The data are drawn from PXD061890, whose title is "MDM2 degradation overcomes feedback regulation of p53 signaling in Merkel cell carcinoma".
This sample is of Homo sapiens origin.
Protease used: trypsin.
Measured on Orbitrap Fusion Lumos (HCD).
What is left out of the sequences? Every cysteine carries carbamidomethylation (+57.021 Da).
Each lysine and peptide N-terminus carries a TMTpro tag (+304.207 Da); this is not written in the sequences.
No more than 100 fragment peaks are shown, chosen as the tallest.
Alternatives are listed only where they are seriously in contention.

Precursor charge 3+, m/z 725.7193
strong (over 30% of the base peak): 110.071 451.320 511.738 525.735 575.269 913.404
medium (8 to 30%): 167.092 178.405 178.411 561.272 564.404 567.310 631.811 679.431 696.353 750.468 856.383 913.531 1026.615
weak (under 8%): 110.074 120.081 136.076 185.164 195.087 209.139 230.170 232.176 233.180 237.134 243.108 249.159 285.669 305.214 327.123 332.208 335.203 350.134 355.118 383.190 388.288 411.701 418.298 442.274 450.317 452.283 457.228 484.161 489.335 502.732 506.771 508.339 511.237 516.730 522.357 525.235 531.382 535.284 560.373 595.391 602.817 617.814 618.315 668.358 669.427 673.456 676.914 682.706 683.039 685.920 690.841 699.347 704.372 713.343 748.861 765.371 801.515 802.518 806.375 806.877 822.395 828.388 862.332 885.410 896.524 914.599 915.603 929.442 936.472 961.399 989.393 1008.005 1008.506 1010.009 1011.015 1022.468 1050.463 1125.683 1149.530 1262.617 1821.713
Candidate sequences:
  FN[Deamidated]ECGHVLYADIK (0.99)
Elemental formula: C86[13C]14H153N19[15N]4O28S | Mass error: +1.5 ppm | Bond coverage: 12 of 12 | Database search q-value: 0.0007 | Taxon: Homo sapiens | Measured neutral mass: 2174.136 Da
Labelled peaks: 110.071 (immonium H); 120.081 (immonium F); 136.076 (immonium Y); 167.092 (internal GH-CO); 195.087 (internal GH); 209.139 (internal HV-CO); 237.134 (internal HV); 305.214 (intact tag); 350.134 (internal YAD); 355.118 (internal CGH); 451.320 (y1); 452.283 (b1); 484.161 (internal ECGH); 516.730 (b6-H2O^2); 525.735 (b6^2); 564.404 (y2); 567.310 (b2); 575.269 (b7^2); 631.811 (b8^2); 668.358 (a3); 679.431 (y3); 696.353 (b3); 713.343 (b9^2); 748.861 (b10^2); 750.468 (y4); 806.375 (b11^2); 806.877 (b11^2 M+1); 828.388 (a4); 856.383 (b4); 885.410 (a5); 913.404 (b5); 913.531 (y5); 1022.468 (a6); 1026.615 (y6); 1050.463 (b6); 1125.683 (y7); 1149.530 (b7); 1262.617 (b8)